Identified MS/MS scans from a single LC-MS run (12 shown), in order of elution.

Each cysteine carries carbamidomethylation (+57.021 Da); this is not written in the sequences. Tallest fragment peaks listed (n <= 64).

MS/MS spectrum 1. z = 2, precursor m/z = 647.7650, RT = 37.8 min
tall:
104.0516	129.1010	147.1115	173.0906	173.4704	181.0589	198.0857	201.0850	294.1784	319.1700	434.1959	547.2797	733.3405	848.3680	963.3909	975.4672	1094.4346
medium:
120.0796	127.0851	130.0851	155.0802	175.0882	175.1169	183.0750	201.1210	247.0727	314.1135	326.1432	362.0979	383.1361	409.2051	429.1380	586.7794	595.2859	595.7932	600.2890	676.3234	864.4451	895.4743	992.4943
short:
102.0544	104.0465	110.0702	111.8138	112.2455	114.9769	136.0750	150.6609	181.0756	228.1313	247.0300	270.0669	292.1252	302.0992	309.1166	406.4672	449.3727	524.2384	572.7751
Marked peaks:
y(1)	175.1169
y(3)	319.1700
y(4)	434.1959
y(5)	547.2797
y(6)	676.3234
y(7)	733.3405
y(8)	848.3680
y(9)	963.3909
y(10)	1094.4346
b(2)	201.0850
b(2)-H2O	183.0750
b(3)-H2O	314.1135
b(4)-H2O	429.1380
a(1)	102.0544
a(2)	173.0906
int. MD	247.0727
int. MDD	362.0979
imm(M)	104.0516
Assignment: EAMDDGEIDGSR (almost certain)
Chemical formula: C49H79N15O24S; Precursor mass error: +0.9 ppm; Backbone bonds with an ion: 9 of 11; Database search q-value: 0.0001

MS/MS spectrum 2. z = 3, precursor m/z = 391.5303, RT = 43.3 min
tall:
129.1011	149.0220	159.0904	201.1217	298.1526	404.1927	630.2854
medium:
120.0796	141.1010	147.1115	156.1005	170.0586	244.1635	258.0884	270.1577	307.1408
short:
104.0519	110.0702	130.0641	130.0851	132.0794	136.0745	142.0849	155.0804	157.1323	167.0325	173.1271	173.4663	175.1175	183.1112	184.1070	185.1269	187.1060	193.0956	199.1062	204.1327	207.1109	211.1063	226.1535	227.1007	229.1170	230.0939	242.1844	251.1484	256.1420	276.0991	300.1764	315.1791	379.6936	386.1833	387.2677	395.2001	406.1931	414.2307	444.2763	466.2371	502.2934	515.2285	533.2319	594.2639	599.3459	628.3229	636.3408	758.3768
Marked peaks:
y(1)	147.1115
y(2)	307.1408
y(3)	404.1927
y(4)	533.2319
y(5)	630.2854
y(6)	758.3768
y(6) 2+	379.6936
b(2)	229.1170
y(1)-H2O	129.1011
y(1)-NH3	130.0851
y(3)-H2O	386.1833
y(4)-H2O	515.2285
b(2)-H2O	211.1063
a(2)	201.1217
imm(W)	159.0904
Assignment: DIWKPEPCK (almost certain)
Chemical formula: C53H81N13O15S; Precursor mass error: -0.4 ppm; Backbone bonds with an ion: 7 of 8; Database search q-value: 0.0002

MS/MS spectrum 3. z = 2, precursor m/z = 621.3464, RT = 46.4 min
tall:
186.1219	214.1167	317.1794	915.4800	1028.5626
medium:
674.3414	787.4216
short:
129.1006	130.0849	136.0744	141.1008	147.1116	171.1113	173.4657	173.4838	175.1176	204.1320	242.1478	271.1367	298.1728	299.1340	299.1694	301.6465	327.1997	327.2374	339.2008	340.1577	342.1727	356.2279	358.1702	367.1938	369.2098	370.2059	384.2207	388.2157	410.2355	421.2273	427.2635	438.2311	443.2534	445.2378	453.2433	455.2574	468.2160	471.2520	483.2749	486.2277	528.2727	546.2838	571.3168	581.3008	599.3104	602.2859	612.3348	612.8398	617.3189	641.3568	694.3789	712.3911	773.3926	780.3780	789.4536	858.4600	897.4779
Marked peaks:
y(1)	147.1116
y(8)	858.4600
y(9)	915.4800
b(3)	327.1997
b(4)	384.2207
b(5)	471.2520
y(1)-H2O	129.1006
y(1)-NH3	130.0849
y(9)-H2O	897.4779
b(4)-NH3	367.1938
b(5)-H2O	453.2433
a(4)	356.2279
prec-H2O 2+	612.3348
prec-H2O 2+ iso1	612.8398
Assignment: KTPGSSSQPPKK (highly likely)
Chemical formula: C53H92N16O18; Precursor mass error: +0.6 ppm; Backbone bonds with an ion: 4 of 11; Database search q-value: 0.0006

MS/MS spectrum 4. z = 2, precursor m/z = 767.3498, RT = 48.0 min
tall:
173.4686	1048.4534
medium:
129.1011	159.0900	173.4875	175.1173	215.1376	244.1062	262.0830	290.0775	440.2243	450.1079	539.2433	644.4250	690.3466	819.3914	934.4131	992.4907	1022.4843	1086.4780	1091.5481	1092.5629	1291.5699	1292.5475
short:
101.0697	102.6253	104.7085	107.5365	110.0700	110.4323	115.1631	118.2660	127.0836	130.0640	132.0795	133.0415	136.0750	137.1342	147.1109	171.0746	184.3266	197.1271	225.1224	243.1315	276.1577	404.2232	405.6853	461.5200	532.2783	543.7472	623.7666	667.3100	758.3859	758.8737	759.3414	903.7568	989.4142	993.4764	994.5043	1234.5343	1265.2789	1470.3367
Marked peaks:
y(1)	175.1173
y(3)	404.2232
y(4)	532.2783
y(6)	690.3466
y(7)	819.3914
y(8)	934.4131
y(9)	1048.4534
y(10)	1234.5343
b(2)	243.1315
b(2)-H2O	225.1224
a(2)	215.1376
imm(Q)	101.0697
imm(W)	159.0900
Assignment: ELGWNDEGTQTQR (almost certain)
Chemical formula: C63H96N20O25; Precursor mass error: -0.3 ppm; Backbone bonds with an ion: 9 of 12; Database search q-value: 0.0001

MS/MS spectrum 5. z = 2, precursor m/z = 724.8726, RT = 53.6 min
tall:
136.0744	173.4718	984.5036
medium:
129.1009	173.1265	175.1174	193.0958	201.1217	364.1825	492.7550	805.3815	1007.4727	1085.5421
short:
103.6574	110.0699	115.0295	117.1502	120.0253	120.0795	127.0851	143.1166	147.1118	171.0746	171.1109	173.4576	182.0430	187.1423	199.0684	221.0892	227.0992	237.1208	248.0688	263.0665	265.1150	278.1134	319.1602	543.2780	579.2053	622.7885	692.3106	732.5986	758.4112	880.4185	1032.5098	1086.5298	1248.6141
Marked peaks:
y(1)	175.1174
y(6)	758.4112
y(8)	984.5036
y(8) 2+	492.7550
y(9)	1085.5421
y(9) 2+	543.2780
y(10)	1248.6141
b(2)	201.1217
b(3)	364.1825
a(2)	173.1265
int. PE	227.0992
int. YT-CO	237.1208
int. YT	265.1150
imm(Y)	136.0744
Assignment: SLYTPEQEVQVR (highly likely)
Chemical formula: C63H101N17O22; Precursor mass error: -0.0 ppm; Backbone bonds with an ion: 5 of 11; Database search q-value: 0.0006

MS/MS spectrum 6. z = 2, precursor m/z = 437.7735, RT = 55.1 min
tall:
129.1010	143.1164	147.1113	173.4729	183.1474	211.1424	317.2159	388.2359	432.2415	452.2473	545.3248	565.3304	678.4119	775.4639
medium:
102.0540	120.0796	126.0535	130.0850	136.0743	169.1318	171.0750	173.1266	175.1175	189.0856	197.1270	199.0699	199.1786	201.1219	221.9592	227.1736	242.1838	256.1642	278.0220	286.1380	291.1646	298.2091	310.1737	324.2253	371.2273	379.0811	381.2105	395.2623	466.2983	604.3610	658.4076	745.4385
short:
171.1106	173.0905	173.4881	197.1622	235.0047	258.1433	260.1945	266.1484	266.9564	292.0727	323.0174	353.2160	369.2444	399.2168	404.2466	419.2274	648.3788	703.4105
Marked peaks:
y(1)	147.1113
y(2)	310.1737
y(3)	381.2105
y(4)	452.2473
y(5)	565.3304
y(6)	678.4119
y(7)	775.4639
y(7) 2+	388.2359
b(2)	197.1270
y(1)-H2O	129.1010
y(1)-NH3	130.0850
a(2)	169.1318
int. LAA	256.1642
int. LLA	298.2091
int. PLL	324.2253
int. LLAA	369.2444
int. PLLA	395.2623
int. LAAY	419.2274
int. PLLAA	466.2983
imm(Y)	136.0743
Assignment: VPLLAAYK (almost certain)
Chemical formula: C43H71N9O10; Precursor mass error: +0.1 ppm; Backbone bonds with an ion: 7 of 7; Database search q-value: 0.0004
Looks chimeric with: ESLIDGIK, charge 2, m/z 437.75; its peaks: y(2) 260.1945, y(3) 317.2159, y(4) 432.2415, y(5) 545.3248, y(6) 658.4076, y(7) 745.4385

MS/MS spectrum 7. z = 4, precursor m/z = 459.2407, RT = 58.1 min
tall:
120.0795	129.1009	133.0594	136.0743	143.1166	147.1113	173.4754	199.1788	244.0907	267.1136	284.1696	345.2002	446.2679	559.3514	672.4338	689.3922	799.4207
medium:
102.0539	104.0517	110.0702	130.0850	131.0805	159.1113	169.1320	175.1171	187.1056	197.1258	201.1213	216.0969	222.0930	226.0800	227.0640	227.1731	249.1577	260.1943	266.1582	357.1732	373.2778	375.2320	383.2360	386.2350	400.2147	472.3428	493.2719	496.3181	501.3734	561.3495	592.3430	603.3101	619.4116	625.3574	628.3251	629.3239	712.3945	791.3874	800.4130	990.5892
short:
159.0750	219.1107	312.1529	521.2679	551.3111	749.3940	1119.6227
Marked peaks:
y(1)	147.1113
y(2)	284.1696
y(3)	383.2360
y(4)	496.3181
y(5)	625.3574
y(6)	712.3945
y(7)	799.4207
y(7) 2+	400.2147
y(1)-H2O	129.1009
y(1)-NH3	130.0850
y(2)-H2O	266.1582
a(2)	267.1136
imm(E)	102.0539
imm(M)	104.0517
imm(H)	110.0702
imm(Y)	136.0743
Assignment: MYLDKDVGISSELVHK (highly likely)
Chemical formula: C81H132N20O26S; Precursor mass error: -0.3 ppm; Backbone bonds with an ion: 7 of 15; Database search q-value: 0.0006

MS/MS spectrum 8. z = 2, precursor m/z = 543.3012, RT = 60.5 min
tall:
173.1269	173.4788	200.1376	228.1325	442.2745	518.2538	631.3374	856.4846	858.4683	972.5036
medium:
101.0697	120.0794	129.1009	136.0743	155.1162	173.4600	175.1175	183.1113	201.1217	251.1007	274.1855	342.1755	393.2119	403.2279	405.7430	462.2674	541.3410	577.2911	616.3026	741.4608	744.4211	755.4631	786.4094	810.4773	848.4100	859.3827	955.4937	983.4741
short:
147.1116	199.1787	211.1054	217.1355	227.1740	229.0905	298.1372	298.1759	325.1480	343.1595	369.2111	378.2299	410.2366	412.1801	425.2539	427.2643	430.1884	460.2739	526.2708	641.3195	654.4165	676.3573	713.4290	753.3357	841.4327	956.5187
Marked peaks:
y(1)	175.1175
y(2)	274.1855
y(3)	403.2279
y(4)	518.2538
y(5)	631.3374
y(6)	744.4211
y(7)	858.4683
y(8)	972.5036
b(2)	228.1325
b(3)	342.1755
y(7)-NH3	841.4327
b(2)-NH3	211.1054
b(3)-NH3	325.1480
a(2)	200.1376
int. LL-CO	199.1787
int. LL	227.1740
int. NN	229.0905
Assignment: INNLLDEVR (almost certain)
Chemical formula: C46H80N14O16; Precursor mass error: +0.2 ppm; Backbone bonds with an ion: 8 of 8; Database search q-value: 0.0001
Looks chimeric with: IKDLLAEGDVDSLSR, charge 3, m/z 544.29; its peaks: y(4) 462.2674, y(5) 577.2911, b(6) 654.4165, y(6) 676.3573, y(8) 848.4100

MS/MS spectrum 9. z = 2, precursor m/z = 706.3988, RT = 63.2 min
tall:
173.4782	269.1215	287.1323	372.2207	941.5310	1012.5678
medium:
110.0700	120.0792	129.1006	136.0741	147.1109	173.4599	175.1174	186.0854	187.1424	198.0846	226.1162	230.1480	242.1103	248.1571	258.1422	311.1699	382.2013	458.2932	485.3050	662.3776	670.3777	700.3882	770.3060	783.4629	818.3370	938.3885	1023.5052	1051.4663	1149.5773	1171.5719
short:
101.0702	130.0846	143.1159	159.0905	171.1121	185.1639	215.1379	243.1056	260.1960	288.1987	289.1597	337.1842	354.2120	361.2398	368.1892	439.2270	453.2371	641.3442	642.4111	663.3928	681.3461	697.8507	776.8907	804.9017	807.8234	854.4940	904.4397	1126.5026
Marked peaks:
y(1)	147.1109
y(3)	372.2207
y(4)	485.3050
y(6)	670.3777
y(7)	783.4629
y(8)	854.4940
y(9)	941.5310
y(10)	1012.5678
b(2)	186.0854
b(3)	287.1323
y(1)-H2O	129.1006
y(1)-NH3	130.0846
y(2)-NH3	258.1422
y(3)-H2O	354.2120
b(3)-H2O	269.1215
b(4)-H2O	382.2013
b(5)-H2O	453.2371
int. LG-CO	143.1159
int. LG	171.1121
int. TI-CO	187.1424
int. TI	215.1379
int. PQ	226.1162
imm(Q)	101.0702
Assignment: ANTIASALGQIPQK (almost certain)
Chemical formula: C61H106N18O20; Precursor mass error: -0.0 ppm; Backbone bonds with an ion: 10 of 13; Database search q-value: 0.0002

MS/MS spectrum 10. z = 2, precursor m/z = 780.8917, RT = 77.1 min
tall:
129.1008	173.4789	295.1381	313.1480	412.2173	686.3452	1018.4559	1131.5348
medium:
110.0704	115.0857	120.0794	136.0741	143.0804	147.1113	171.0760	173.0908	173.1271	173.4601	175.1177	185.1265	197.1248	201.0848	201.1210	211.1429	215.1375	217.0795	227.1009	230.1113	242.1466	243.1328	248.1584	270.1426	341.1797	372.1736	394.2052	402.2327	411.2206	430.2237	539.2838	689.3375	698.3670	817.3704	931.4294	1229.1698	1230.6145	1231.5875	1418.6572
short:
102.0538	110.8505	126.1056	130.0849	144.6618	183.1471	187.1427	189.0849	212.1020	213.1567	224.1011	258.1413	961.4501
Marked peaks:
y(1)	147.1113
y(2)	248.1584
y(3)	411.2206
y(4)	539.2838
y(5)	686.3452
y(7)	931.4294
y(8)	1018.4559
y(9)	1131.5348
y(10)	1230.6145
b(2)	143.0804
b(3)	230.1113
b(5)	430.2237
y(1)-H2O	129.1008
y(1)-NH3	130.0849
b(3)-H2O	212.1020
b(4)-H2O	313.1480
b(5)-H2O	412.2173
a(2)	115.0857
a(5)	402.2327
int. ST-H2O	171.0760
int. TV-CO	173.1271
int. ST	189.0849
int. TV	201.1210
int. VL	213.1567
imm(F)	120.0794
imm(Y)	136.0741
Assignment: AASTVLSNMFQYTK (almost certain)
Chemical formula: C69H109N17O22S; Precursor mass error: +2.2 ppm; Backbone bonds with an ion: 11 of 13; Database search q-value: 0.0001

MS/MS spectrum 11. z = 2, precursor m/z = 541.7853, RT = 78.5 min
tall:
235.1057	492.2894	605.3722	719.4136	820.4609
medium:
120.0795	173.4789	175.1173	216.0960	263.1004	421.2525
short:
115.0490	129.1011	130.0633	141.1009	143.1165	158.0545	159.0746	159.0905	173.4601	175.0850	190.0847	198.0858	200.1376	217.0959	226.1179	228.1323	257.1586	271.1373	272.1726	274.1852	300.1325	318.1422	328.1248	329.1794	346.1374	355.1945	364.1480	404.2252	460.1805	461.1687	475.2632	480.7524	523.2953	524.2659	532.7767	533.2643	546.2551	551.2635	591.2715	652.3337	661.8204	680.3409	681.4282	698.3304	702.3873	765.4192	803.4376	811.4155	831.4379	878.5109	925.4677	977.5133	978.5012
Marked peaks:
y(1)	175.1173
y(2)	274.1852
y(3)	421.2525
y(4)	492.2894
y(5)	605.3722
y(6)	719.4136
y(7)	820.4609
b(2)	263.1004
b(3)	364.1480
b(5)	591.2715
y(2)-NH3	257.1586
y(3)-NH3	404.2252
y(4)-NH3	475.2632
y(6)-NH3	702.3873
y(7)-NH3	803.4376
b(3)-H2O	346.1374
b(4)-H2O	460.1805
a(2)	235.1057
prec-H2O 2+	532.7767
prec-NH3 2+	533.2643
int. TN-H2O	198.0858
int. NL-CO	200.1376
int. TN	216.0960
int. NL	228.1323
int. TNL	329.1794
imm(F)	120.0795
Assignment: DFTNLAFVR (almost certain)
Chemical formula: C50H75N13O14; Precursor mass error: +0.4 ppm; Backbone bonds with an ion: 7 of 8; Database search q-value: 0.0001

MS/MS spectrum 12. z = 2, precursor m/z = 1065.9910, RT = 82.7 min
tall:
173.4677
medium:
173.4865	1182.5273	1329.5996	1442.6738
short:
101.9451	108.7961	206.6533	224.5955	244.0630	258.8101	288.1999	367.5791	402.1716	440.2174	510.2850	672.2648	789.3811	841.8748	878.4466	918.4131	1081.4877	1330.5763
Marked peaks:
y(2)	288.1999
y(7)	789.3811
y(8)	918.4131
y(9)	1081.4877
y(10)	1182.5273
y(11)	1329.5996
y(12)	1442.6738
y(14)-NH3 2+	841.8748
b(6)-NH3	672.2648
int. TNW	402.1716
Assignment: SETNWALFTYEGNTNDIR (highly likely)
Chemical formula: C93H135N25O33; Precursor mass error: +1.0 ppm; Backbone bonds with an ion: 7 of 17; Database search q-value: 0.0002

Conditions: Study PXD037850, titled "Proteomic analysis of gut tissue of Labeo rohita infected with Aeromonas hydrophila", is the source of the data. organism=Labeo rohita. Recorded for this sample: material: intestine tissue; treatment: vehicle (PBS injection); time: 48 hours post infection. Cleavage enzyme: trypsin. The peptide ions were fragmented by HCD; the mass spectrometer was Orbitrap Fusion.